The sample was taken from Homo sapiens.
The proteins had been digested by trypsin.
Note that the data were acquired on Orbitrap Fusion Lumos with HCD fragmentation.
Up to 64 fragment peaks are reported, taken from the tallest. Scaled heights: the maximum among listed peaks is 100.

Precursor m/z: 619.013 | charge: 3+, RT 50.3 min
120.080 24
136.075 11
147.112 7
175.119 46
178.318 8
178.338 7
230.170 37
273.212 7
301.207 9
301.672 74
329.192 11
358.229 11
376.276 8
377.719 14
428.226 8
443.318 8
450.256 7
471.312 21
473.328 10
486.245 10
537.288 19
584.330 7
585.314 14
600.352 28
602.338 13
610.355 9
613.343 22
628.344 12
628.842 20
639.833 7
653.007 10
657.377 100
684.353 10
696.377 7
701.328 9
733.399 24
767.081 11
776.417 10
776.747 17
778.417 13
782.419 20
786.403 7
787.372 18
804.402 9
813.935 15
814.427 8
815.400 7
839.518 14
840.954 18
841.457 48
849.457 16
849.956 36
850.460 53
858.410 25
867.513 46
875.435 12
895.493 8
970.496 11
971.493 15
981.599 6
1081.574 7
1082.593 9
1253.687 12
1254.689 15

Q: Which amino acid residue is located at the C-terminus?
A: Arginine (R).

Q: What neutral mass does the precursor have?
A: 1854.017 Da, from (m/z − 1.00728) × 3.

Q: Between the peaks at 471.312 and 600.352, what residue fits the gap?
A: The residue mass of glutamate (E) is 129.043, which matches the gap of 129.040.

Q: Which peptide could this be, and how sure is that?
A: (+229.16)-AGIEGPLLASDVGRDR
Certainty: 99%
Lower-ranked matches: none in contention

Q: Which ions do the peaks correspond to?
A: y1 (175.119), intact tag (230.170), a1 (273.212), b1 (301.207), y5++ (301.672), b2 (358.229), internal DVGR (428.226), a3 (443.318), b3 (471.312), y4-NH3 (486.245), y5-H2O (584.330), y5-NH3 (585.314), b4 (600.352), y5 (602.338), precursor-NH3+++ (613.343), y12++ (628.344), b5 (657.377), y13-NH3++ (684.353), y7-NH3 (787.372), y7 (804.402), a7 (839.518), b15++ (840.954), y8-NH3 (858.410), b7 (867.513), y8 (875.435), y9-H2O (970.496), y9-NH3 (971.493), b11 (1253.687), b11 13C (1254.689)

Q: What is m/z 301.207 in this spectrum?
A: m/z 301.207 represents b1, namely the first residue (A), charge 1+.